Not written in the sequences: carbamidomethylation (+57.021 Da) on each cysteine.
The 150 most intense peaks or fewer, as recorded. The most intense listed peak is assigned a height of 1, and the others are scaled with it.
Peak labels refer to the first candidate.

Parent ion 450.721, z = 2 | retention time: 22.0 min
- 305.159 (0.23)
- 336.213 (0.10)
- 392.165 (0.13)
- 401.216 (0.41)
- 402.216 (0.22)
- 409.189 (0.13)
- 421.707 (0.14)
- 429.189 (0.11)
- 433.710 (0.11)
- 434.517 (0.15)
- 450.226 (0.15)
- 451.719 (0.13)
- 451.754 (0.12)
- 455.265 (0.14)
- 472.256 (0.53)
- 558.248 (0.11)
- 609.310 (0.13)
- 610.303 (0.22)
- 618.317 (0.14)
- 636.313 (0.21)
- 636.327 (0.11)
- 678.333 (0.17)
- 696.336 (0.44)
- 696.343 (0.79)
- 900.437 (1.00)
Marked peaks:
y5²⁺: 305.159
y3: 401.216
y3 13C: 402.216
b4: 429.189
y4: 472.256
y5: 609.310
y6-H2O: 678.333
y6: 696.343
p: 900.437
Top hit: GFSHAPER, confident
Molecular formula: C39H57N13O12; Theoretical neutral mass: 899.4250 Da; Share of listed intensity explained: 59%; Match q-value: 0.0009

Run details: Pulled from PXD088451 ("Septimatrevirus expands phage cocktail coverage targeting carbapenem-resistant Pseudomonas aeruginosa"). Digestion was done with trypsin. What were the spectra measured on? timsTOF HT.